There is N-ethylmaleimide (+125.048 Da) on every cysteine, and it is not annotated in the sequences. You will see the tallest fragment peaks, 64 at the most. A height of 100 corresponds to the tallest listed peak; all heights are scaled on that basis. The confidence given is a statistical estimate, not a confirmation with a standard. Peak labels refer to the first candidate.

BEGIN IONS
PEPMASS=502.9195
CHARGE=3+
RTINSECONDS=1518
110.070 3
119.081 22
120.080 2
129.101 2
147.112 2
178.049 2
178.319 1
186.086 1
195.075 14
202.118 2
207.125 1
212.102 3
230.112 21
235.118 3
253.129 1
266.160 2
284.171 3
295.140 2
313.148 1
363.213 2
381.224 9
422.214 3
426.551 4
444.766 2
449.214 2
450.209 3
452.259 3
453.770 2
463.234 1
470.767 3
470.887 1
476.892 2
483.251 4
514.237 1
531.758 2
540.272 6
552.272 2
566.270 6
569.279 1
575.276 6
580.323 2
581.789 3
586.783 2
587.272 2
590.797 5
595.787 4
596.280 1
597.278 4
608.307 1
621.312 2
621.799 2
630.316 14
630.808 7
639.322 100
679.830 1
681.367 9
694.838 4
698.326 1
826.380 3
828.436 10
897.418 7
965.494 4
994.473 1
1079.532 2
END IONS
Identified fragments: y1 +K = 147.112, y2 +H = 284.171, y3 +P = 381.224, y4 +A = 452.259, y5 +Q = 580.323, y6 +T = 681.367, y7 +F = 828.436, y8 +H = 965.494, y8^2 = 483.251, y9 +N = 1079.532, y9^2 = 540.272, y10^2 +T = 590.797, y11^2 +P = 639.322, y11^3 = 426.551, b2 +TQ = 230.112, b7 = 826.380, y1-18 = 129.101, y2-18 = 266.160, y3-18 = 363.213, y9-17^2 = 531.758, y10-18^2 = 581.789, y11-18^2 = 630.316, y11-17^2 = 630.808, y12-17^2 = 694.838, b2-18 = 212.102, a2 = 202.118, int. PH-28 = 207.125, int. PH = 235.118, int. PTN-18 = 295.140, int. PTN = 313.148, int. PTNH = 450.209, int. HFTQ = 514.237, int. PTNHF = 597.278, int. PTNHFT = 698.326, H immonium = 110.070, F immonium = 120.080
Assignment: TQPTNHFTQAPHK
P(correct): 0.99
Calculated monoisotopic mass: 1505.7375 Da
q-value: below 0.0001
Termini: one end was not made by the enzyme
Stretches of unproven order: T1-Q2

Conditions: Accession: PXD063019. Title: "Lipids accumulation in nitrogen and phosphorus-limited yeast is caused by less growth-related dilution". Species in the dataset: Yarrowia lipolytica and Rhodotorula toruloides. Sample details: strain: IFO0880; material: cells; method: label-free data-dependent acquisition, Orbitrap Fusion Lumos. Enzyme used for proteolysis: trypsin. Fragmentation technique: HCD.